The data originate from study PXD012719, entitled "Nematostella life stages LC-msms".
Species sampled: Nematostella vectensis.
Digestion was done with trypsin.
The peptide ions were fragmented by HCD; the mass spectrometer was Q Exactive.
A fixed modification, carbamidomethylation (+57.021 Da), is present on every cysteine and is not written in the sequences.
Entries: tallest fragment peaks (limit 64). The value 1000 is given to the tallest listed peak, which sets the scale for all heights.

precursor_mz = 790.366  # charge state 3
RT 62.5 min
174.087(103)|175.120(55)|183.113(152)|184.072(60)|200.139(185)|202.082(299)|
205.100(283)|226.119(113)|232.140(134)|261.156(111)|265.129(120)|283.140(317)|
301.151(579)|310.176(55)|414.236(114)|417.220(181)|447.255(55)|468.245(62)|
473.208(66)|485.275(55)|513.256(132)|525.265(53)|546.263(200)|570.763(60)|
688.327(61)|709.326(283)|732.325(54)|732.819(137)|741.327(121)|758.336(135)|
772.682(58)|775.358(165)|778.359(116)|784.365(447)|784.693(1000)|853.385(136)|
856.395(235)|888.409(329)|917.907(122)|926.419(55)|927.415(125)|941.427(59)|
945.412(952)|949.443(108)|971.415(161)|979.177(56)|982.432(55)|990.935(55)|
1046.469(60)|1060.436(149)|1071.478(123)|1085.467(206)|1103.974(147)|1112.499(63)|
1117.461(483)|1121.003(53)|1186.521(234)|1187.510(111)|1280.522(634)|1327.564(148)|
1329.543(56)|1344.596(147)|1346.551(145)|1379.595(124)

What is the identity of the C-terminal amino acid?
That is lysine (K).

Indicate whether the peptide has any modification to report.
No modifications to list.

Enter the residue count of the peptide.
Length: 19 residues.

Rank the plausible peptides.
QVEDERTELEDHLQEEQNK
Match probability: 0.99

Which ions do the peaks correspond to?
261.156: y2, 775.358: y6, 513.256: y8 2+, 570.763: y9 2+, 949.443: y15 2+, 1071.478: y17 2+, 1121.003: y18 2+, 1344.596: b11, 741.327: b12 2+, 926.419: b15 2+, 990.935: b16 2+, 758.336: y6-NH3, 1112.499: y18-NH3 2+, 1327.564: b11-NH3, 732.325: b12-H2O 2+, 732.819: b12-NH3 2+, 853.385: b14-NH3 2+, 917.907: b15-NH3 2+, 982.432: b16-NH3 2+, 1046.469: b17-NH3 2+, 200.139: a2, 784.365: precursor-H2O 3+, 784.693: precursor-NH3 3+

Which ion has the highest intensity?
At m/z 784.693 the ion is precursor-NH3 3+, which denotes the whole peptide after loss of ammonia.

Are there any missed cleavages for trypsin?
missed=1; after R6.

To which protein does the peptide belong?
Myosin motor domain-containing protein (NEMVEDRAFT_v1g60683, A7RUF8), residues 280 to 298.